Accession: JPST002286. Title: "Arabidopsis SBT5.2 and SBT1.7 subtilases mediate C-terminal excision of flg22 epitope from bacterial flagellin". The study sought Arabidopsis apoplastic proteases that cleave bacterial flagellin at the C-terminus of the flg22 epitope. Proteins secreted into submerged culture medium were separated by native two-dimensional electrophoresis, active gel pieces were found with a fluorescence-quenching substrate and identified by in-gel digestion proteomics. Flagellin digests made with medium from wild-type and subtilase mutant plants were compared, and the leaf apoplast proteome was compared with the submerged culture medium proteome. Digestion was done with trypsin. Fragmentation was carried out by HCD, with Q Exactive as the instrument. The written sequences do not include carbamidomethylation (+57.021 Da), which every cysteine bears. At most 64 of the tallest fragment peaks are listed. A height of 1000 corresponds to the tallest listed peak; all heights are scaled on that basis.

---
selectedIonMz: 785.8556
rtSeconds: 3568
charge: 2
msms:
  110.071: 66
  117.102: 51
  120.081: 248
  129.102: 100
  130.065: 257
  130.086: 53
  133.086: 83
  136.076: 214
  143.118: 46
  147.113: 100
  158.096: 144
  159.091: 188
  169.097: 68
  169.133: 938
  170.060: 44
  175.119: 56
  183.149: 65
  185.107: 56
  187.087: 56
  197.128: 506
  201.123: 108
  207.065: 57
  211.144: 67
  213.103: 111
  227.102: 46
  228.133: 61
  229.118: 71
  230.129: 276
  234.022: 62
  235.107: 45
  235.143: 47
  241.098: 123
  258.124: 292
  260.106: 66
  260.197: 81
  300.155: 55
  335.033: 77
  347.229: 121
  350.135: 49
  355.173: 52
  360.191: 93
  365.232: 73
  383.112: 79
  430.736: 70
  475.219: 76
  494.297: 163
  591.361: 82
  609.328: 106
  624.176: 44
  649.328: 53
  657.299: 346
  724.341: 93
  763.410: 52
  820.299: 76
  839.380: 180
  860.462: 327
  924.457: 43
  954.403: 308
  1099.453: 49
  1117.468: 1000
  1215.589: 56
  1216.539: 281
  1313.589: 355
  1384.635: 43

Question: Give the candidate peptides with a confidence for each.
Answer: WAPVYDDDDFSLK
Confidence: 99%

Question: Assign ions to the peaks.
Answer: 120.08 (F immonium), 129.10 (y1-H2O), 130.09 (y1-NH3), 136.08 (Y immonium), 147.11 (y1), 159.09 (W immonium), 169.10 (internal AP), 169.13 (internal PV-CO), 197.13 (internal PV), 201.12 (internal SL), 230.13 (a2), 235.11 (internal FS), 258.12 (b2), 260.20 (y2), 347.23 (y3), 350.14 (internal DFS), 355.17 (b3), 360.19 (internal PVY), 475.22 (internal PVYD), 494.30 (y4), 609.33 (y5), 657.30 (y11++), 839.38 (y7), 954.40 (y8), 1099.45 (y9-H2O), 1117.47 (y9), 1216.54 (y10), 1313.59 (y11), 1384.64 (y12)

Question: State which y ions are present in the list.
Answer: y1, y2, y3, y4, y5, y7, y8, y9, y10, y11 and y12.

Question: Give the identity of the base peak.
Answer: The m/z 1117.468 peak is y9, meaning the last 9 residues (YDDDDFSLK), charge 1+.